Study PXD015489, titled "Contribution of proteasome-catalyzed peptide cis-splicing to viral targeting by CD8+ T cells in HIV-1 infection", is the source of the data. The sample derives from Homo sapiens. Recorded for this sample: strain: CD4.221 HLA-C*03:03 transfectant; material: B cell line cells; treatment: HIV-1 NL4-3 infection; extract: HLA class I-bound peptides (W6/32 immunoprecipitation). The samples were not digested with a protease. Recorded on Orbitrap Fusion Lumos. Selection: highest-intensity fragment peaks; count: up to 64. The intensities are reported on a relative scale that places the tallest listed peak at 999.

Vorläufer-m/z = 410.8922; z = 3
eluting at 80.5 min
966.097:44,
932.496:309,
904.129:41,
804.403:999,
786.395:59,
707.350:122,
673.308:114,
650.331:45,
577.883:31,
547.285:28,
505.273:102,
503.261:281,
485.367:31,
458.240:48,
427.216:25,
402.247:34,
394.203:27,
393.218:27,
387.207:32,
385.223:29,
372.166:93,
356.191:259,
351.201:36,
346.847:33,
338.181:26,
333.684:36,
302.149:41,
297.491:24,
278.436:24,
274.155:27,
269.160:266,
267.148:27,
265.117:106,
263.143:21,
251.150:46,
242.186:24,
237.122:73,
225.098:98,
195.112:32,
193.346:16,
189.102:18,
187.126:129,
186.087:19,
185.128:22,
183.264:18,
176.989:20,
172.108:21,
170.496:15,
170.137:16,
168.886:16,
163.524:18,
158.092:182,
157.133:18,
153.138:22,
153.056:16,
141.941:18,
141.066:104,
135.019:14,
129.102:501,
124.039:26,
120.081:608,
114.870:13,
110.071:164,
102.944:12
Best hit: NALKPGFFSHL (99%)
Modified residues: none; Molecular formula: C59H87N15O14; Calculated mass: 1229.6557 Da; Explained intensity: 67%; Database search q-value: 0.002; From protein: 5'-nucleotidase domain-containing protein 1 (NT5DC1, Q5TFE4); Residues: 248-258; Organism: Homo sapiens
Peak identities: {"269.16": "y2", "356.19": "y3", "503.26": "y4", "650.33": "y5", "707.35": "y6", "804.40": "y7", "932.50": "y8", "186.09": "b2", "251.15": "y2-18", "338.18": "y3-18", "786.40": "y7-18", "458.24": "y8-17^2", "158.09": "a2", "157.13": "internal-AL-28", "185.13": "internal-AL", "225.10": "internal-SH", "242.19": "internal-LK", "302.15": "internal-PGF", "372.17": "internal-FSH", "673.31": "internal-PGFFSH", "110.07": "imm H", "120.08": "imm F"}